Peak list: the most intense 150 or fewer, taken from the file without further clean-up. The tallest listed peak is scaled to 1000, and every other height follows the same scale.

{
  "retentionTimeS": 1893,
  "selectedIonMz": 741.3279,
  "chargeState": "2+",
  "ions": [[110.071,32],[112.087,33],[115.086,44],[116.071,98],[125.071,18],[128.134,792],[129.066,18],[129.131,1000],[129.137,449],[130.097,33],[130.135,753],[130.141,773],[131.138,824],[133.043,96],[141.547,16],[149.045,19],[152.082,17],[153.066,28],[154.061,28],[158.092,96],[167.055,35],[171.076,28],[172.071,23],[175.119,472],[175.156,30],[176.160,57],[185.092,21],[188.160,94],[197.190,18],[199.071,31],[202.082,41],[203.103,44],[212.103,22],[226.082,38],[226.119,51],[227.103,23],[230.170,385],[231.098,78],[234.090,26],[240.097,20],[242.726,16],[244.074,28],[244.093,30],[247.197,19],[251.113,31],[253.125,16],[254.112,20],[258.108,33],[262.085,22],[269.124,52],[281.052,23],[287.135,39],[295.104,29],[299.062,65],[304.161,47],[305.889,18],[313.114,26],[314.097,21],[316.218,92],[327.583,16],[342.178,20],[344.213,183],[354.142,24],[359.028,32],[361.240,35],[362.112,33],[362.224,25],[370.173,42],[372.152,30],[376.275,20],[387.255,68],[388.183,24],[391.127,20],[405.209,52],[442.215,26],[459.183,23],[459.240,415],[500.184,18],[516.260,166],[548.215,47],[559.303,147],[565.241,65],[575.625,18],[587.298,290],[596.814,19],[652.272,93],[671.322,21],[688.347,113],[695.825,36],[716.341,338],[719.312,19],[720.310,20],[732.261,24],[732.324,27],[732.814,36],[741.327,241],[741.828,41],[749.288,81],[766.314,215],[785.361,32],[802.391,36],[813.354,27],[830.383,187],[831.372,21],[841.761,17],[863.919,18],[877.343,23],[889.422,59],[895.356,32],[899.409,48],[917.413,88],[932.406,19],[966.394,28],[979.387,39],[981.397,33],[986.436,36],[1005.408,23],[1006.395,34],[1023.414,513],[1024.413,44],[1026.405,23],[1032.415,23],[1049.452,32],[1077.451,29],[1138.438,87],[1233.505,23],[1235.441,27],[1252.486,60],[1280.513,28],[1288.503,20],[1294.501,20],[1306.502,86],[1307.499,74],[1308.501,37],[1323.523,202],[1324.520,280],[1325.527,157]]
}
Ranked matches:
1. [+229.1629]-NDGAENSC[+57.0215]TER, probability 0.99
Chemical formula: C53[13C]4H93N18[15N]O25S
Monoisotopic mass: 1480.6415 Da
Bond coverage: 10 of 10
Source protein: General transcription factor 3C polypeptide 5 (GTF3C5, Q9Y5Q8)
Protein's organism: Homo sapiens
Precursor neutral mass: 1480.641 Da
Order taken from the database: none
Fragment annotation: y1+ +R 175.119, y2+ +E 304.161, y3+ +T 405.209, y4+ +C[+57.0215] 565.241, y5+ +S 652.272, y6+ +N 766.314, y7+ +E 895.356, y8+ +A 966.394, y9+ +G 1023.414, y10+ +D 1138.438, b1+ +[+229.1629]-N 344.213, b2+ +D 459.240, b3+ +G 516.260, b4+ +A 587.298, b5+ +E 716.341, b6+ +N 830.383, b7+ +S 917.413, b8+ +C[+57.0215] 1077.451, y1-NH3+ 158.092, y2-NH3+ 287.135, y3-NH3+ 388.183, y4-NH3+ 548.215, y6-NH3+ 749.288, y7-H2O+ 877.343, y9-H2O+ 1005.408, y9-NH3+ 1006.395, b2-NH3+ 442.215, b6-NH3+ 813.354, b7-H2O+ 899.409, a1+ 316.218, a4+ 559.303, a5+ 688.347, a6+ 802.391, a7+ 889.422, a8+ 1049.452, parent-H2O++ 732.324, parent-NH3++ 732.814, parent++ 741.327, internal-GA 129.066, internal-NS 202.082, internal-TE-CO 203.103, internal-EN-H2O 226.082, internal-TE 231.098, internal-C[+57.0215]T-CO 234.090, internal-GAE-H2O 240.097, internal-C[+57.0215]T-H2O 244.074, internal-EN 244.093, internal-GAE 258.108, internal-C[+57.0215]T 262.085, internal-NSC[+57.0215] 362.112, internal-GAEN 372.152, internal-C[+57.0215]TE 391.127, R-NH3 immonium 112.087, C(cam) immonium 133.043, tag ion 230.170, reporter ion 128.134, reporter ion 129.131, reporter ion 129.137, reporter ion 130.135, reporter ion 130.141, reporter ion 131.138, parent++ iso1 741.828, y9+ iso1 1024.413

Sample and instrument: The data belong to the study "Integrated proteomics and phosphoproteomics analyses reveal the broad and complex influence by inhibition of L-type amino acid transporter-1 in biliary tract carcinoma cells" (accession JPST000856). The sample was sourced from Homo sapiens. Proteolysis: trypsin. Analysis was carried out on Q Exactive.